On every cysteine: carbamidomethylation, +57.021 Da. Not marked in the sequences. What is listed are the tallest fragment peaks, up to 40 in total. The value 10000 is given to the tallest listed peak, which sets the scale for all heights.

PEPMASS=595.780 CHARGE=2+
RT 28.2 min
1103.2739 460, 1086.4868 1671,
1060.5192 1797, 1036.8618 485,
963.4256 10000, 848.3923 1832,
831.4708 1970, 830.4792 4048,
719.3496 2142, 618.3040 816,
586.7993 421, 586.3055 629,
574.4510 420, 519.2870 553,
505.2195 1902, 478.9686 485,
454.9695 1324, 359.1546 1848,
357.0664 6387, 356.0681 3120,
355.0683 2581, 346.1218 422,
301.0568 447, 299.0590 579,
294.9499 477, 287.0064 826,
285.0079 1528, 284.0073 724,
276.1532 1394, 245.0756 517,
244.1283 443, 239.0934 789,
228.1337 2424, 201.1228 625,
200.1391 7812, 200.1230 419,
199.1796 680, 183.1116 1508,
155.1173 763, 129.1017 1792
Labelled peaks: 276.1532: y2 +EK | 505.2195: y4 +ND | 618.3040: y5 +I | 719.3496: y6 +T | 848.3923: y7 +E | 963.4256: y8 +D | 228.1337: b2 +NL | 129.1017: y1-H2O | 200.1391: a2 | 245.0756: int DE | 346.1218: int DET
Best match: NLDETINDEK 99%
Modified residues: none | Molecular formula: C48H79N13O22 | Calculated mass: 1189.5463 Da | Explained intensity: 45% | Source protein: Polyadenylate-binding protein 5 (PABPC5, Q96DU9) | Precursor neutral mass: 1189.545 Da

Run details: The specimen is from Homo sapiens. Digestion was done with trypsin. Method used for fragmentation: HCD.